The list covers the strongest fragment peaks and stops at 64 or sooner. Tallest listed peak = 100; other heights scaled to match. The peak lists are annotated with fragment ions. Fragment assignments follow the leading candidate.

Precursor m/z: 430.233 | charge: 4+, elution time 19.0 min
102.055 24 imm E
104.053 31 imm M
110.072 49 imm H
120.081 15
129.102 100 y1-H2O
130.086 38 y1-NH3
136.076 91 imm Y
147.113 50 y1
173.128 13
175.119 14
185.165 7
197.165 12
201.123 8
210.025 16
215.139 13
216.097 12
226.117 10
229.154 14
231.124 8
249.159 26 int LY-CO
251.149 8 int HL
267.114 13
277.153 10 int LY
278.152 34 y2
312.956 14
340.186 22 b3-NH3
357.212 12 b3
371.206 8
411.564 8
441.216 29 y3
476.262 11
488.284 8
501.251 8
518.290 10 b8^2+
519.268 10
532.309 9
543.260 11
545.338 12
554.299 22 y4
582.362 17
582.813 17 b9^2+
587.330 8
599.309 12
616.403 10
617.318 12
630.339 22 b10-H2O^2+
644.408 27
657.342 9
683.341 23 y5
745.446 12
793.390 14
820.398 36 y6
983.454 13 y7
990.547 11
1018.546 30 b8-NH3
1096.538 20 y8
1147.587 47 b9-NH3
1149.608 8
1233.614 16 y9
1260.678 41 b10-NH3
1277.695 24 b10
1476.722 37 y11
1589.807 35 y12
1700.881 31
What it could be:
#1 KIDKHLYHELYMK (prob. 99%)
Modified residues: none
Intensity explained: 68%
Bonds covered: 12 of 12
Precursor neutral mass: 1716.903 Da
Residues whose order the peaks leave open: none

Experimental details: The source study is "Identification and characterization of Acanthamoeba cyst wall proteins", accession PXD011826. Sample organism: Acanthamoeba castellanii str. Neff. Sample conditions: strain: Neff; material: purified mature cyst walls. The proteins had been digested by trypsin.